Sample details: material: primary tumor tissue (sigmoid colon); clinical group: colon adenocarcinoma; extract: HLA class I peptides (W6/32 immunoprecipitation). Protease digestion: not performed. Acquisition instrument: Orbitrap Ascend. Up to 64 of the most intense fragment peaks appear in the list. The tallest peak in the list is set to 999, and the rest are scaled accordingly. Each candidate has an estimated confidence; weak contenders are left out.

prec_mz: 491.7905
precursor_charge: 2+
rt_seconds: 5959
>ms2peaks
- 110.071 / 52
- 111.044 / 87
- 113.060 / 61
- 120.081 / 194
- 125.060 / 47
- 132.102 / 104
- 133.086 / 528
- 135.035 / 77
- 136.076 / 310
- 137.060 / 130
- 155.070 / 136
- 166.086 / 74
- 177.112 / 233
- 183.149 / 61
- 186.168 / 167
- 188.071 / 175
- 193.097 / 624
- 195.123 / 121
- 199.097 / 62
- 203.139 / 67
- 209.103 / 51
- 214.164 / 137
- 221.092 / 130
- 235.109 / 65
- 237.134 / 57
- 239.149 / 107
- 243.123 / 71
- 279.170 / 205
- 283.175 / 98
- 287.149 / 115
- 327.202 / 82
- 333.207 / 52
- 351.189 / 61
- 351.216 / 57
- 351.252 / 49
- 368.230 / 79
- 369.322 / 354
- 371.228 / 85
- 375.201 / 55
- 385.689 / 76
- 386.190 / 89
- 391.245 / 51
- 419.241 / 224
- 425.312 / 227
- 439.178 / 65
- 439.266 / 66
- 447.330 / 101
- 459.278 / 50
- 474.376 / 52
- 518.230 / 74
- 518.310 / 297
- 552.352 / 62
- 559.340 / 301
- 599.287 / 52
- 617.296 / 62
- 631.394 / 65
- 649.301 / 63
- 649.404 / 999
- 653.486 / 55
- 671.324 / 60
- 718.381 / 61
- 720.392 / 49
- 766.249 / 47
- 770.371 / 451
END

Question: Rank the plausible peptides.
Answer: GYLPLAHVL
Conf.: secure

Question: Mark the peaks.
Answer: 110.071 is imm H, 132.102 is y1, 136.076 is imm Y, 193.097 is a2, 221.092 is b2, 368.230 is y3, 419.241 is internal PLAH, 439.266 is y4, 518.310 is internal PLAHV, 552.352 is y5, 649.404 is y6